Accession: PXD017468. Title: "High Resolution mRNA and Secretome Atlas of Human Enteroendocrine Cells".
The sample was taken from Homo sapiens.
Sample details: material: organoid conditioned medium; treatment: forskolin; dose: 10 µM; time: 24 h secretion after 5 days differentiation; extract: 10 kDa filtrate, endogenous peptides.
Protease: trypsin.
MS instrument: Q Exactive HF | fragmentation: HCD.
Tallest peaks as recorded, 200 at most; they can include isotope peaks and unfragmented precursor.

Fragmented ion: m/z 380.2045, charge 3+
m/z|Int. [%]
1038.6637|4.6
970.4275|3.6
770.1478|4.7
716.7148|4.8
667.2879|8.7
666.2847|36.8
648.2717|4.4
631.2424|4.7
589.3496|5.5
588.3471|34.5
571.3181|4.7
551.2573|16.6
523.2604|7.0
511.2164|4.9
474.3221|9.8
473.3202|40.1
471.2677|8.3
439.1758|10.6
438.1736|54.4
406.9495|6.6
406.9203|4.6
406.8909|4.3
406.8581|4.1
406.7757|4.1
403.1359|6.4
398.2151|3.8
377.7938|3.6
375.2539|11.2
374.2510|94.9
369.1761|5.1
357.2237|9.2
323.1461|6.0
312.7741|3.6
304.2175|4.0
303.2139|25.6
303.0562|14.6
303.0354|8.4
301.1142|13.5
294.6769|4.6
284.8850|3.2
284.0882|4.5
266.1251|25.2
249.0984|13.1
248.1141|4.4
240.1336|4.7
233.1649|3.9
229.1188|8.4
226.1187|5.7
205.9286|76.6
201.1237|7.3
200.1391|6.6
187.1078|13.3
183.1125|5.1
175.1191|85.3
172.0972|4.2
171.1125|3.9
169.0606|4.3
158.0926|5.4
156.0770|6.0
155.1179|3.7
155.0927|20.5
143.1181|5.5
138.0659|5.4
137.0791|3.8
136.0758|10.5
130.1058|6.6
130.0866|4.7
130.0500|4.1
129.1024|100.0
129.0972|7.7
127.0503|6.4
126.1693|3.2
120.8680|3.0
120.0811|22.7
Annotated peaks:
  175.1191 y(1)
  303.2139 y(2)
  374.2510 y(3)
  473.3202 y(4)
  588.3471 y(5)
  294.6769 y(5)++
  266.1251 b(2)
  323.1461 b(3)
  438.1736 b(4)
  551.2573 b(5)
  666.2847 b(6)
  158.0926 y(1)-NH3
  357.2237 y(3)-NH3
  571.3181 y(5)-NH3
  248.1141 b(2)-H2O
  249.0984 b(2)-NH3
  648.2717 b(6)-H2O
  523.2604 a(5)
  143.1181 int VA-CO
  171.1125 int VA
  200.1391 int AK
  201.1237 int DL-CO
  229.1188 int DL
  301.1142 int QGD
  304.2175 y(2) isotope
  375.2539 y(3) isotope
  439.1758 b(4) isotope
  474.3221 y(4) isotope
  589.3496 y(5) isotope
  667.2879 b(6) isotope
Likeliest peptide: HQGDLDVAKR
Probability correct: 99%
Other contenders: -
Modifications: none | Precursor mass error: +2.3 ppm | Source protein: N-acetylneuraminate-9-phosphate synthase (NANS, Q9NR45) | Precursor neutral mass: 1137.592 Da | Peptide ends: one end was not made by the enzyme | Stretches of unproven order: H1-Q2